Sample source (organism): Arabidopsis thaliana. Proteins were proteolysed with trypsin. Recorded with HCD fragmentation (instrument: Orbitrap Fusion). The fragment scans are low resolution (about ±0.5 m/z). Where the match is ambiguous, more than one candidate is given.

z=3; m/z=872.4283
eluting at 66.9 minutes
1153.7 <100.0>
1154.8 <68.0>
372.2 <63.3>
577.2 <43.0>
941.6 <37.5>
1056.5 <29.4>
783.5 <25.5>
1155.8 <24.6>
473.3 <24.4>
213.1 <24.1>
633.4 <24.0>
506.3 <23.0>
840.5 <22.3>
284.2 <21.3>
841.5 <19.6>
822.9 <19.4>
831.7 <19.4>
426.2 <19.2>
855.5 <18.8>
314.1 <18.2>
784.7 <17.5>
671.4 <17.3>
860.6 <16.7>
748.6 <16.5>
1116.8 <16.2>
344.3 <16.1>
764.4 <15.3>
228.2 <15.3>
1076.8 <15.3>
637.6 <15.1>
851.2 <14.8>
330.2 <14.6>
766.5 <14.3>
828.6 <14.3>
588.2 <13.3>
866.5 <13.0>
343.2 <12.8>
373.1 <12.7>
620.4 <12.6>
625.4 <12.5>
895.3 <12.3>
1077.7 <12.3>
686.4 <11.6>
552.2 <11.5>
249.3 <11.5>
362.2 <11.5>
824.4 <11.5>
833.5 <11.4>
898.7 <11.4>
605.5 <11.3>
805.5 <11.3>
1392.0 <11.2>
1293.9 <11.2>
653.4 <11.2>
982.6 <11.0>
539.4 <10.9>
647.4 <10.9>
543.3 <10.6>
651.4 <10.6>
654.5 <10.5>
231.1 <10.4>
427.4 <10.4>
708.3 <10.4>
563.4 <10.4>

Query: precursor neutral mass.
First m/z − 1.00728, then × 3: 2614.263 Da.

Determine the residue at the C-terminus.
K (lysine).

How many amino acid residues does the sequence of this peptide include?
Residue count: 25.

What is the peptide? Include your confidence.
FTLAM(+15.99)APTLNLDGTPDTGYFTPGAK
Assignment confidence: near certain, 99%

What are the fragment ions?
372.2 = y4, 473.3 = y5, 620.4 = y6, 783.5 = y7, 840.5 = y8, 941.6 = y9, 1056.5 = y10, 1153.7 = y11, 577.2 = y11(2+), 249.3 = b2, 362.2 = b3, 651.4 = b6, 748.6 = b7, 1076.8 = b10, 766.5 = y7-NH3, 231.1 = b2-H2O, 344.3 = b3-H2O, 633.4 = b6-H2O, 373.1 = y4+i, 1077.7 = b10+i, 1154.8 = y11+i

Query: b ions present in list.
b2, b3, b6, b7 and b10.